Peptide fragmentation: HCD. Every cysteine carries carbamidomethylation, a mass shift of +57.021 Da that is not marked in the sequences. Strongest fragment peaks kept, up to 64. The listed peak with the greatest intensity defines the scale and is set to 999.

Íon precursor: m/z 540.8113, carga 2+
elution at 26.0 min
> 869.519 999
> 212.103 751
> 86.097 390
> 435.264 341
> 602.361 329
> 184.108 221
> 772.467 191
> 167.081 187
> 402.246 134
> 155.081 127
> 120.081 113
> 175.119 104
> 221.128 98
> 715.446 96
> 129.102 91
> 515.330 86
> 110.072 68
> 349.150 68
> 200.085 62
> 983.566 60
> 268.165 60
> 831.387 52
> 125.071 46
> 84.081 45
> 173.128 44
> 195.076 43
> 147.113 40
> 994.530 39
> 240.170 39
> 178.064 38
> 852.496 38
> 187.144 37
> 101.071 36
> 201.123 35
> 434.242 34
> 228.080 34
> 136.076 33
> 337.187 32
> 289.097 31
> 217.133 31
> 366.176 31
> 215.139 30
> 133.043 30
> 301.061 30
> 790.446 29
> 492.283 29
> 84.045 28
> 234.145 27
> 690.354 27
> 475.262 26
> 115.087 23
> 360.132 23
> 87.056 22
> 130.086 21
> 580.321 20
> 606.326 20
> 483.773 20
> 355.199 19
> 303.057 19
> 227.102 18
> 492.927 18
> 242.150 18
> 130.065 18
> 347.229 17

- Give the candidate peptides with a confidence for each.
  PNPGISLGAVR - 99%

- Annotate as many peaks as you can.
  175.12: y1
402.25: y4
515.33: y5
602.36: y6
715.45: y7
772.47: y8
869.52: y9
435.26: y9²⁺
983.57: y10
492.28: y10²⁺
212.10: b2
366.18: b4
852.50: y9-NH3
483.77: y10-NH3²⁺
195.08: b2-NH3
349.15: b4-NH3
184.11: a2
155.08: int PG
173.13: int IS-CO
201.12: int IS
242.15: int LGA
268.17: int PGI
355.20: int PGIS
86.10: immonium L/I
87.06: immonium N

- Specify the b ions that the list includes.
  b2 and b4.